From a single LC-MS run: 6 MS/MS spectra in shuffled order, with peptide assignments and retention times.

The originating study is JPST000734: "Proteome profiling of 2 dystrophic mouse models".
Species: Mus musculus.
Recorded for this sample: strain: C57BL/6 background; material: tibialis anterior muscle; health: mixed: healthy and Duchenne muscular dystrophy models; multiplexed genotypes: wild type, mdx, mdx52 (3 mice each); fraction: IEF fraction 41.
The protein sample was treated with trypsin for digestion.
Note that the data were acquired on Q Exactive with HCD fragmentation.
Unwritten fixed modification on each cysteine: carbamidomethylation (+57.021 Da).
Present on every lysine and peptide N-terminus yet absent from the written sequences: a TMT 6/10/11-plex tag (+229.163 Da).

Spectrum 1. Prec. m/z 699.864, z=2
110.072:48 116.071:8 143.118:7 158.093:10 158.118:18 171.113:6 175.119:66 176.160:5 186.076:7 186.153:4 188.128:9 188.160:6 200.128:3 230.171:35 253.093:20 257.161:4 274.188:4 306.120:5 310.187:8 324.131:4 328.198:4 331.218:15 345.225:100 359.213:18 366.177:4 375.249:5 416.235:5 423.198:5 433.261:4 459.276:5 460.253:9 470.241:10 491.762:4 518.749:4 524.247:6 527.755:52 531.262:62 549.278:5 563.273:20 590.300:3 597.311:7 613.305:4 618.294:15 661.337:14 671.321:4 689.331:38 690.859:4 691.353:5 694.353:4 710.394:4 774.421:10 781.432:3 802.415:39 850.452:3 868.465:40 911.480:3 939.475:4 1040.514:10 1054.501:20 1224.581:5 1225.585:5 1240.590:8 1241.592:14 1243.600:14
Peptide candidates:
* EGDSALHDAVR (99%)
Explained peaks: 110.072 Imm-H; 143.118 AV-CO internal; 158.093 y1-NH3; 171.113 AV internal; 175.119 y1; 230.171 whole tag; 253.093 HD internal; 257.161 y2-NH3; 274.188 y2; 324.131 HDA internal; 328.198 y3-NH3; 331.218 a1; 345.225 y3; 359.213 b1; 366.177 LHD internal; 416.235 b2; 423.198 HDAV internal; 460.253 y4; 470.241 b7^2+; 518.749 b8-H2O^2+; 527.755 b8^2+; 531.262 b3; 563.273 b9^2+; 590.300 a4; 597.311 y5; 618.294 b4; 661.337 a5; 671.321 b5-H2O; 689.331 b5; 690.859 prec-H2O^2+; 691.353 prec-NH3^2+; 710.394 y6; 774.421 a6; 781.432 y7; 802.415 b6; 850.452 y8-H2O; 868.465 y8; 911.480 a7; 939.475 b7; 1040.514 y10; 1054.501 b8
RT (min): 20.3

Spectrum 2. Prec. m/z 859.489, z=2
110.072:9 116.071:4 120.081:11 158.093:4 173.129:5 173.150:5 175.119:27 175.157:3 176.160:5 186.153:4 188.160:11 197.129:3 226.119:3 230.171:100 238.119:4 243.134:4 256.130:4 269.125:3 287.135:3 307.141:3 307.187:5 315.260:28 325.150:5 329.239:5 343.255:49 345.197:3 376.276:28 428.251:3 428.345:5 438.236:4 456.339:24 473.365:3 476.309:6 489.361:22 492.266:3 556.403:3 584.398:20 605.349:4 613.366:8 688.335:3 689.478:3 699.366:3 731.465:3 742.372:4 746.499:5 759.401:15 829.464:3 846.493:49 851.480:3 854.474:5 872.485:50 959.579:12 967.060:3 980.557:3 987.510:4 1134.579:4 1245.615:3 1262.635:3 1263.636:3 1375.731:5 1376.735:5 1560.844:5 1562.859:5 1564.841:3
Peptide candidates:
* LLQFDLPGTSLER (99%)
Explained peaks: 120.081 Imm-F; 158.093 y1-NH3; 175.119 y1; 230.171 whole tag; 238.119 PGT-H2O internal; 243.134 LE internal; 256.130 PGT internal; 287.135 y2-NH3; 315.260 a1; 343.255 b1; 428.345 a2; 456.339 b2; 556.403 a3; 584.398 b3; 731.465 b4; 742.372 y7-NH3; 759.401 y7; 829.464 b5-NH3; 846.493 b5; 854.474 y8-H2O; 872.485 y8; 959.579 b6; 987.510 y9; 1134.579 y10; 1245.615 y11-NH3; 1262.635 y11; 1263.636 y11 M+1; 1375.731 y12; 1376.735 y12 M+1
RT (min): 57.8

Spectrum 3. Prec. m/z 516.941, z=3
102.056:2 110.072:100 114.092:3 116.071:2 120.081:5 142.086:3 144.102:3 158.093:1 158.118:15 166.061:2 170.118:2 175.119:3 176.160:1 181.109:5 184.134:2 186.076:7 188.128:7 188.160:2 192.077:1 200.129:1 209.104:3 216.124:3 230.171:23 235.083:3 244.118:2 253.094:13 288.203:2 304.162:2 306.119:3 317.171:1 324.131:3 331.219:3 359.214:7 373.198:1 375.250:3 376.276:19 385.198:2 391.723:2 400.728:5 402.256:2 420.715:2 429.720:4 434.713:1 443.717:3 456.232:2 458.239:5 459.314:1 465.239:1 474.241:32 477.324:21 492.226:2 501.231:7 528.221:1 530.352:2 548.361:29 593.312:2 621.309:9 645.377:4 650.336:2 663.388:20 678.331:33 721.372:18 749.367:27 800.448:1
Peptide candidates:
* EDFGAHDATK (99%)
Explained peaks: 102.056 Imm-E; 110.072 Imm-H; 120.081 Imm-F; 181.109 AH-CO internal; 209.104 AH internal; 230.171 whole tag; 253.094 HD internal; 324.131 AHD internal; 331.219 a1; 359.214 b1; 376.276 y1; 391.723 y5-H2O^2+; 400.728 y5^2+; 434.713 b6-H2O^2+; 443.717 b6^2+; 456.232 b2-H2O; 459.314 y2-H2O; 474.241 b2; 477.324 y2; 492.226 b7-H2O^2+; 501.231 b7^2+; 530.352 y3-H2O; 548.361 y3; 593.312 a3; 621.309 b3; 645.377 y4-H2O; 650.336 a4; 663.388 y4; 678.331 b4; 721.372 a5; 749.367 b5; 800.448 y5
RT (min): 23.8

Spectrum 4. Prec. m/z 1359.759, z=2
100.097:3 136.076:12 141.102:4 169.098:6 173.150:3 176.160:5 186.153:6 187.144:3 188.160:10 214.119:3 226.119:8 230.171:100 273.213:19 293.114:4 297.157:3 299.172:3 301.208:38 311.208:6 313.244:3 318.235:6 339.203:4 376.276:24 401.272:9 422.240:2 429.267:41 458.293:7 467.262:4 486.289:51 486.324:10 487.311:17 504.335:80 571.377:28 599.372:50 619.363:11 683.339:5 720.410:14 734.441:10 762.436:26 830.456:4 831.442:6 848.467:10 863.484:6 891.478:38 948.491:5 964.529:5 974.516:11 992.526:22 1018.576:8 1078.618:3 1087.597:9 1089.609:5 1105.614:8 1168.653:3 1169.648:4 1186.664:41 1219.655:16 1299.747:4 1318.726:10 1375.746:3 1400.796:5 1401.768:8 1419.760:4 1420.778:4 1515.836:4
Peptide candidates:
* AQGLYETINVTIPAGIQTDQK (99%)
Explained peaks: 136.076 Imm-Y; 141.102 PA-CO internal; 169.098 PA internal; 214.119 NV internal; 226.119 PAG internal; 230.171 whole tag; 273.213 a1; 293.114 YE internal; 299.172 QGL internal; 301.208 b1; 339.203 IPAG internal; 376.276 y1; 401.272 a2; 429.267 b2; 458.293 a3; 467.262 PAGIQ internal; 486.289 b3; 486.324 y2-H2O; 487.311 y2-NH3; 504.335 y2; 571.377 a4; 599.372 b4; 619.363 y3; 720.410 y4; 734.441 a5; 762.436 b5; 830.456 y5-H2O; 831.442 y5-NH3; 848.467 y5; 863.484 a6; 891.478 b6; 964.529 a7; 974.516 b7-H2O; 992.526 b7; 1018.576 y7; 1087.597 b8-H2O; 1089.609 y8; 1105.614 b8; 1168.653 y9-H2O; 1169.648 y9-NH3; 1186.664 y9; 1219.655 b9; 1299.747 y10; 1318.726 b10; 1400.796 y11; 1401.768 b11-H2O; 1419.760 b11; 1515.836 b12-NH3
RT (min): 55.4

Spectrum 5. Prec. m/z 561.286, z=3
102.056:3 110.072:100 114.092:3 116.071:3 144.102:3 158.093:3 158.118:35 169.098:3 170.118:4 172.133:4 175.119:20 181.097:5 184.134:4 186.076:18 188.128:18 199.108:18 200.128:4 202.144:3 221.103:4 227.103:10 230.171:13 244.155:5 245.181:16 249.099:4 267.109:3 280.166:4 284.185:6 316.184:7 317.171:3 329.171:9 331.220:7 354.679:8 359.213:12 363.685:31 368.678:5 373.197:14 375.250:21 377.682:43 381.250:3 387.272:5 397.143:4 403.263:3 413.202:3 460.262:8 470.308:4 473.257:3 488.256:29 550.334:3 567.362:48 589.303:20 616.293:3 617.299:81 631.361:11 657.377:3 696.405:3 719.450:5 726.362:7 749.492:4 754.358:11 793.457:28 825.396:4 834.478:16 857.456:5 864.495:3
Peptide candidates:
* EEEHAPEPM[Oxidation]VLR (99%)
Explained peaks: 102.056 Imm-E; 110.072 Imm-H; 158.093 y1-NH3; 169.098 AP internal; 175.119 y1; 199.108 PE-CO internal; 227.103 PE internal; 230.171 whole tag; 249.099 EH-H2O internal; 267.109 EH internal; 284.185 y5-CH4SO^2+; 316.184 y5^2+; 331.220 a1; 359.213 b1; 368.678 b4-H2O^2+; 377.682 b4^2+; 387.272 y3; 413.202 b5^2+; 460.262 a2; 470.308 y4-CH4SO; 488.256 b2; 567.362 y5-CH4SO; 589.303 a3; 617.299 b3; 631.361 y5; 696.405 y6-CH4SO; 726.362 a4; 754.358 b4; 793.457 y7-CH4SO; 825.396 b5; 857.456 y7; 864.495 y8-CH4SO
RT (min): 24.6

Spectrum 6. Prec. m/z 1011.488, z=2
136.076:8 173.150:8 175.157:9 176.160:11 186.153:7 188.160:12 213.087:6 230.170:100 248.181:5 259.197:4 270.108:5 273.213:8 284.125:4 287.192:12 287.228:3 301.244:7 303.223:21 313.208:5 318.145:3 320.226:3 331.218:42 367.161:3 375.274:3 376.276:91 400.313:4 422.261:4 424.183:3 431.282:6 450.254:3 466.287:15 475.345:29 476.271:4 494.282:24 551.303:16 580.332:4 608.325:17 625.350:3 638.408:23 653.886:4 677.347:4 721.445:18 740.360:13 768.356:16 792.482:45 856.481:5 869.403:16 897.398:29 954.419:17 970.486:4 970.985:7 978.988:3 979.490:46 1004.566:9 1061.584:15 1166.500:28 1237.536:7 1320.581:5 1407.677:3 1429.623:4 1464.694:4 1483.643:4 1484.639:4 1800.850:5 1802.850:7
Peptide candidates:
* TYGGCEGPDAM[Oxidation]YVK (99%)
Explained peaks: 136.076 Imm-Y; 213.087 PD internal; 230.170 whole tag; 270.108 GPD internal; 284.125 EGP internal; 303.223 a1; 331.218 b1; 376.276 y1; 466.287 a2; 475.345 y2; 476.271 b2-H2O; 494.282 b2; 551.303 b3; 580.332 a4; 608.325 b4; 638.408 y3; 721.445 y4-CH4SO; 740.360 a5; 768.356 b5; 792.482 y5-CH4SO; 856.481 y5; 869.403 a6; 897.398 b6; 954.419 b7; 979.490 prec-CH4SO^2+; 1004.566 y7-CH4SO; 1061.584 y8-CH4SO; 1166.500 b9; 1237.536 b10; 1320.581 b11-CH4SO; 1407.677 y11-CH4SO; 1464.694 y12-CH4SO; 1483.643 b12-CH4SO; 1484.639 b12-CH4SO M+1
RT (min): 35.6